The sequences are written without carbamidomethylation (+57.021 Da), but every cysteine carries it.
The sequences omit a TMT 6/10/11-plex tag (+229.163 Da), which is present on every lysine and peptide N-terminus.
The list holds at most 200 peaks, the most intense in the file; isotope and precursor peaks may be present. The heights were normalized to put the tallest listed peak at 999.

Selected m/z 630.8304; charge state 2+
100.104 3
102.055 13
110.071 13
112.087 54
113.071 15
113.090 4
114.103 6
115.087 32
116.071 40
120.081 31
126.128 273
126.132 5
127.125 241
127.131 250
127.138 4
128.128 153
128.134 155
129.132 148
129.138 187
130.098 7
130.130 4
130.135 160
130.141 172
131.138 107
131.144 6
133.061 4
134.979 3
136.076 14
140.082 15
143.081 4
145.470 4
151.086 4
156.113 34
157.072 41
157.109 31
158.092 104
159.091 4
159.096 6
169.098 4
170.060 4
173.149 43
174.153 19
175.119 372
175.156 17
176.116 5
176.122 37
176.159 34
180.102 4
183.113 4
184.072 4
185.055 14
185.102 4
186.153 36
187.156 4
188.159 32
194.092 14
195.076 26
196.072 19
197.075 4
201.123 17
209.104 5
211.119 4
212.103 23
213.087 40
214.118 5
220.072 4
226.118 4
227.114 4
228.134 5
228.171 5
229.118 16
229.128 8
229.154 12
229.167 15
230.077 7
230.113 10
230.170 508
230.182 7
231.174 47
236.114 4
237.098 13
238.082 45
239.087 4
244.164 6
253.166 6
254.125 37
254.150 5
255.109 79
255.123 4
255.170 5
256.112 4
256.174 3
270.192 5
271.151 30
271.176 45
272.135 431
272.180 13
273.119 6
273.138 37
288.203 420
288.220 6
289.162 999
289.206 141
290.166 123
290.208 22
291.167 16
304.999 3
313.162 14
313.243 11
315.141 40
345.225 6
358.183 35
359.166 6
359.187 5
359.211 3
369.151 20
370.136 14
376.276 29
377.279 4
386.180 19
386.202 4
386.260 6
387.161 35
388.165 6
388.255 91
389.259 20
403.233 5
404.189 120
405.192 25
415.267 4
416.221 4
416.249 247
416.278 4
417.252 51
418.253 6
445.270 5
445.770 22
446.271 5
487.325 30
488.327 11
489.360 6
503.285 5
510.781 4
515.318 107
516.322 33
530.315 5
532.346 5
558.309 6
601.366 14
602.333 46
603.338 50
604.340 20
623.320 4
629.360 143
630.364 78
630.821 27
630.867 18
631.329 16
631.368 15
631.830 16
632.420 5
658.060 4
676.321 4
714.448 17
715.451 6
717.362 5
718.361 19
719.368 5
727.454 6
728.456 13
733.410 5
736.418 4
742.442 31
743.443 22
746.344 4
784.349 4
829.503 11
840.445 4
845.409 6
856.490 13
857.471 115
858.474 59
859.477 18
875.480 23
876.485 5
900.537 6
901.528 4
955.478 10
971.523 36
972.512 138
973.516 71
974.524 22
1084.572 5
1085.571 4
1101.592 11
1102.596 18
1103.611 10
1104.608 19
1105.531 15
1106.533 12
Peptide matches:
1. WVNLDN(+0.98)NR [99%]
Modifications: deamidation on N6 | Chemical formula: C52[13C]4H86N15[15N]O17 | Theoretical neutral mass: 1259.6461 Da | Explained intensity: 68% | Backbone bonds with an ion: 6 of 7 | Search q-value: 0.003 | Organism: Mus musculus | Measured neutral mass: 1259.646 Da | Residues the ladder does not order: N3-L4
Fragment ions: 112.09 is imm R-NH3, 113.09 is imm R-NH3 isotope, 126.13 is reporter ion, 126.13 is reporter ion, 127.13 is reporter ion, 127.13 is reporter ion, 127.14 is reporter ion, 128.13 is reporter ion, 128.13 is reporter ion, 129.13 is reporter ion, 129.14 is reporter ion, 130.13 is reporter ion, 130.14 is reporter ion, 130.14 is reporter ion, 131.14 is reporter ion, 131.14 is reporter ion, 157.11 is y1-H2O+, 158.09 is y1-NH3+, 159.09 is imm W, 159.10 is y1-NH3+ isotope, 175.12 is y1+, 176.12 is y1+ isotope, 201.12 is int. LD-CO, 214.12 is int. VN, 228.13 is int. NL, 229.12 is int. LD, 230.08 is int. N(+0.98)N, 230.17 is whole tag, 231.17 is whole tag isotope, 271.15 is y2-H2O+, 272.14 is y2-NH3+, 273.14 is y2-NH3+ isotope, 289.16 is y2+, 290.17 is y2+ isotope, 291.17 is y2+ 2nd isotope, 386.18 is y3-H2O+, 387.16 is y3-NH3+, 388.17 is y3-NH3+ isotope, 388.26 is a1+, 389.26 is a1+ isotope, 404.19 is y3+, 405.19 is y3+ isotope, 416.25 is b1+, 417.25 is b1+ isotope, 418.25 is b1+ 2nd isotope, 487.33 is a2+, 488.33 is a2+ isotope, 515.32 is b2+, 516.32 is b2+ isotope, 601.37 is a3+, 714.45 is a4+, 715.45 is a4+ isotope, 742.44 is b4+, 743.44 is b4+ isotope, 746.34 is y6+, 840.45 is b5-NH3+, 845.41 is y7+, 857.47 is b5+, 858.47 is b5+ isotope, 859.48 is b5+ 2nd isotope, 955.48 is b6-NH3+

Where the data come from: The sample was prepared from Mus musculus. Protein cleavage by trypsin. MS/MS on Q Exactive, fragmentation by HCD.